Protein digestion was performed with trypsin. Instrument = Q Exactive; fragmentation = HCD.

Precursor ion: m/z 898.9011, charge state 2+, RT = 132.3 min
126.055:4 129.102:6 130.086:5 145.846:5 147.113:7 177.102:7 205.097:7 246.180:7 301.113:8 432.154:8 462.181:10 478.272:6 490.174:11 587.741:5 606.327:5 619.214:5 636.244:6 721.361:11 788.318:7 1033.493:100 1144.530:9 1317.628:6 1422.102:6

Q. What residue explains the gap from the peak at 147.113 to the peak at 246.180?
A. Gap 99.067: valine (V), residue mass 99.068.

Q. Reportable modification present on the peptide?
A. No modifications to list.

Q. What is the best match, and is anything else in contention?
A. GFMGNEQPSQDQTMVK
How sure: 0.99
Alternatives: none found

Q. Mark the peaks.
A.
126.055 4 unassigned
129.102 6 y1-H2O
130.086 5 y1-NH3
145.846 5 unassigned
147.113 7 y1
177.102 7 a2
205.097 7 b2
246.180 7 y2
301.113 8 internal GNE
432.154 8 internal MGNE
462.181 10 unassigned
478.272 6 y4
490.174 11 b5-NH3
587.741 5 unassigned
606.327 5 y5
619.214 5 b6-NH3
636.244 6 b6
721.361 11 unassigned
788.318 7 unassigned
1033.493 100 y9
1144.530 9 y10-NH3
1317.628 6 unassigned
1422.102 6 unassigned

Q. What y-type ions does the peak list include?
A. y1, y2, y4, y5 and y9.

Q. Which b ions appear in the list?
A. b2 and b6.